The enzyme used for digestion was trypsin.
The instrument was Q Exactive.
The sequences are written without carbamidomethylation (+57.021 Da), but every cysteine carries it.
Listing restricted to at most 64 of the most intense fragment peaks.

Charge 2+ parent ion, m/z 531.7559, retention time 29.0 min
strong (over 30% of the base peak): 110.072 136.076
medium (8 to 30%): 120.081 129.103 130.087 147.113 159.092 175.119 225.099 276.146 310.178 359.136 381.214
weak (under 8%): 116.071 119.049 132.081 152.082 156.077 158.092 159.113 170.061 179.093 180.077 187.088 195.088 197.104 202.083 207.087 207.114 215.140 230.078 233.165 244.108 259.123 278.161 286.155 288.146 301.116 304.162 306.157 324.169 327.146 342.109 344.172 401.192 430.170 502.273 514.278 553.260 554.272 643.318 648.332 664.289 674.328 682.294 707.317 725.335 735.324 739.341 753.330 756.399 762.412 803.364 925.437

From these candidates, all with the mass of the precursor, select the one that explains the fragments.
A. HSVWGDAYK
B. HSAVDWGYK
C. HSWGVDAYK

HSVWGDAYK, labeled A.

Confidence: 0.99
Identified fragments: 110.072 = imm. H | 129.103 = y1-H2O | 130.087 = y1-NH3 | 136.076 = imm. Y | 147.113 = y1 | 159.092 = imm. W | 197.104 = a2 | 207.087 = b2-H2O | 225.099 = b2 | 244.108 = int WG | 286.155 = int VW | 306.157 = b3-H2O | 310.178 = y2 | 324.169 = b3 | 359.136 = int WGD | 381.214 = y3 | 430.170 = int WGDA | 553.260 = y5 | 664.289 = b6-H2O | 682.294 = b6 | 725.335 = a7 | 735.324 = b7-H2O | 739.341 = y6 | 753.330 = b7 | 925.437 = y8